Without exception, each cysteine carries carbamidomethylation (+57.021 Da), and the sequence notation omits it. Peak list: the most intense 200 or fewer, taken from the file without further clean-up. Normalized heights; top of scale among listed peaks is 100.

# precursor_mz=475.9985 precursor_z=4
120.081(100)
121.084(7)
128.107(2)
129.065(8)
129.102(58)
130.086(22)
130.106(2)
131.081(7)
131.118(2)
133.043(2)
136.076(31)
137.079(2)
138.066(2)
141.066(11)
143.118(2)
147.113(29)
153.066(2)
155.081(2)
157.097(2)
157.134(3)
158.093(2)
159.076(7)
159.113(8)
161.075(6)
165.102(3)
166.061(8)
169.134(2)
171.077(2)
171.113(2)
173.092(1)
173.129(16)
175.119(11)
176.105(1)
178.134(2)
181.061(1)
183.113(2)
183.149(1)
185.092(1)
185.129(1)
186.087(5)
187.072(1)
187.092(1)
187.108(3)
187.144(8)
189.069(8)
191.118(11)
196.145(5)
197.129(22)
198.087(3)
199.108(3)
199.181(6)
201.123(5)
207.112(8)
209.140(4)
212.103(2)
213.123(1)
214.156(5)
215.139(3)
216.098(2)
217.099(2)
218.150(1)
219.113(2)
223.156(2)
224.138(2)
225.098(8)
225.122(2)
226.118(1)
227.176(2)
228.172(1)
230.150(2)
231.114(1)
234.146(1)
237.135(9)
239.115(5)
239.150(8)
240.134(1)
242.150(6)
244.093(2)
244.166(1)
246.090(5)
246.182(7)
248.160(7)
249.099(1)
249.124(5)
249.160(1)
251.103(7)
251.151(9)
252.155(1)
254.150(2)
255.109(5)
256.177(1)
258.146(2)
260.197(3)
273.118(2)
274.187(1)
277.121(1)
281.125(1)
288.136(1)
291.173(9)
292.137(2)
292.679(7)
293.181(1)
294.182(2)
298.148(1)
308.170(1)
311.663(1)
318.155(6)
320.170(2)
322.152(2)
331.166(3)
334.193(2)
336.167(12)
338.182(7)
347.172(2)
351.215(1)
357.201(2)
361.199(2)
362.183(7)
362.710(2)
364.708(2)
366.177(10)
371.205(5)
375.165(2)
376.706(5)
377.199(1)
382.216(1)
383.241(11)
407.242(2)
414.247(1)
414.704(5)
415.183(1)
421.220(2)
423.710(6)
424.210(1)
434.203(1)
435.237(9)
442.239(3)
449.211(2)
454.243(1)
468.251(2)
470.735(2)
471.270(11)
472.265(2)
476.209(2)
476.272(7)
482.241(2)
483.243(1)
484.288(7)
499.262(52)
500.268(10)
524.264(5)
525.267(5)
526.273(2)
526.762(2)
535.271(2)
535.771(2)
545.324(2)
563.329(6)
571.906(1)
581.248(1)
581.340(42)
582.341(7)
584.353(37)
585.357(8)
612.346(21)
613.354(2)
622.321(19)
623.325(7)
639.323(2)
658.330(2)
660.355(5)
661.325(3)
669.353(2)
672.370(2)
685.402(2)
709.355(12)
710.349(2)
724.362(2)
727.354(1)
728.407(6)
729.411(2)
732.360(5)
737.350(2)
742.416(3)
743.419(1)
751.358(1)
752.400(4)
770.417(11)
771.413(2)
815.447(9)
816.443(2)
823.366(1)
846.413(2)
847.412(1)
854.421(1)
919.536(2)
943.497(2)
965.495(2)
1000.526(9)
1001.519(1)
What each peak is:
120.081 b2-17(2+)
129.065 internal AG
129.102 y1-18
130.086 y1-17
130.106 y1-18 iso1
131.081 internal TG-28
141.066 internal TG-18
143.118 internal GI-28
147.113 y1
159.076 internal TG
161.075 internal GM-28
171.113 internal GI
186.087 internal GGA
187.072 internal DA
187.092 internal GGA iso1
187.144 internal IT-28
189.069 internal GM
197.129 internal IT-18
198.087 internal GAS-18
199.108 internal PT
209.140 internal HV-28
215.139 internal IT
216.098 internal GAS
228.172 y2-18
237.135 internal HV
239.115 internal TH
239.150 b2-17
242.150 internal AGI
244.093 internal DAG
246.090 internal GMG
246.182 y2
256.177 b2
273.118 internal GGAS
291.173 y5(2+)
318.155 internal PTH-18
320.170 internal THV-18
336.167 internal PTH
338.182 internal THV
357.201 b7(2+)
364.708 y6(2+)
371.205 b3
376.706 b8-18(2+)
377.199 b8-17(2+)
383.241 y3
414.247 a4
435.237 y8-17(2+)
442.239 b4
468.251 y14(3+)
470.735 b10-18(2+)
471.270 a5
482.241 b5-17
484.288 y4
499.262 b5
500.268 b5 iso1
563.329 y5-18
581.340 y5
582.341 y5 iso1
584.353 a6
585.357 a6 iso1
612.346 b6
613.354 b6 iso1
709.355 b15(2+)
728.407 y6
729.411 y6 iso1
742.416 a8
743.419 a8 iso1
751.358 b16-17(2+)
752.400 b8-18
770.417 b8
815.447 y7
816.443 y7 iso1
943.497 y9
1000.526 y10
Top candidate: VRDAGITGMGGASFPTHVK [0.99]
Mods: none; Formula: C82H133N25O25S; Theoretical neutral mass: 1899.9625 Da; Share of listed intensity explained: 63%; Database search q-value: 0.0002; Source protein: Ion-translocating oxidoreductase complex subunit C (nqrA, Q73PG1); Location: 127-145; Species: Treponema denticola; Measured neutral mass: 1899.965 Da

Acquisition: Sample: Treponema denticola ATCC 35405. Conditions of this sample: strain: ATCC 35405. The protease used was trypsin. What were the spectra measured on? Q Exactive.